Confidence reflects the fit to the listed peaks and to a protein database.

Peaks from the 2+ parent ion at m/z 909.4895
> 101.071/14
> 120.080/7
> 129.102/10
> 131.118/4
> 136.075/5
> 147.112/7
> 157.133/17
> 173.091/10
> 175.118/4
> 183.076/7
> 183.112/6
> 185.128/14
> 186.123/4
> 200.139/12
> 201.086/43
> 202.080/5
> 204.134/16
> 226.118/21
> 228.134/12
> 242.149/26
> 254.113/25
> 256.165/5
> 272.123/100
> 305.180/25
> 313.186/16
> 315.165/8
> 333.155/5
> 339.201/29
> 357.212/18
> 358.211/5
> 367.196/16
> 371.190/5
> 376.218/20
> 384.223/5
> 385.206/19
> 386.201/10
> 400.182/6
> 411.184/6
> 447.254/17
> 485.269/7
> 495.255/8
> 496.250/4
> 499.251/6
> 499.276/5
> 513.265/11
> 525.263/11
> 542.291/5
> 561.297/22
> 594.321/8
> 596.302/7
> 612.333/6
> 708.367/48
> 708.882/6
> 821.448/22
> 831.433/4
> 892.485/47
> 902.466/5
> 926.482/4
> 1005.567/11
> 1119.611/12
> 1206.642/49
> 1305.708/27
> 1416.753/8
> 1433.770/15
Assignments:
147.112,y1 +K
204.134,y2 +G
305.180,y3 +T
376.218,y4 +A
447.254,y5 +A
561.297,y6 +N
708.367,y7 +F
821.448,y8 +L
892.485,y9 +A
1005.567,y10 +I
1119.611,y11 +N
1206.642,y12 +S
1305.708,y13 +V
1433.770,y14 +Q
201.086,b2 +EA
272.123,b3 +A
385.206,b4 +I
513.265,b5 +Q
612.333,b6 +V
926.482,b9 +SNI
129.102,y1-H2O
186.123,y2-H2O
358.211,y4-H2O
1416.753,y14-NH3
183.076,b2-H2O
254.113,b3-H2O
367.196,b4-H2O
495.255,b5-H2O
594.321,b6-H2O
173.091,a2
357.212,a4
485.269,a5
157.133,internal-AI-CO
185.128,internal-AI
200.139,internal-QV-CO
202.080,internal-SN
228.134,internal-QV
242.149,internal-IQ
256.165,internal-AAI
313.186,internal-AIQ
315.165,internal-QVS
333.155,internal-FNA
384.223,internal-AAIQ
386.201,internal-SNIA
101.071,imm Q
120.080,imm F
Best match: EAAIQVSNIALFNAATGK - 99%
Modified residues: none
Formula: C80H132N22O26
Precursor mass error: -2.1 ppm
Matched intensity: 85%
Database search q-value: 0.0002

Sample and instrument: Cleaved with trypsin. Precursors were fragmented using HCD; instrument: Q Exactive HF.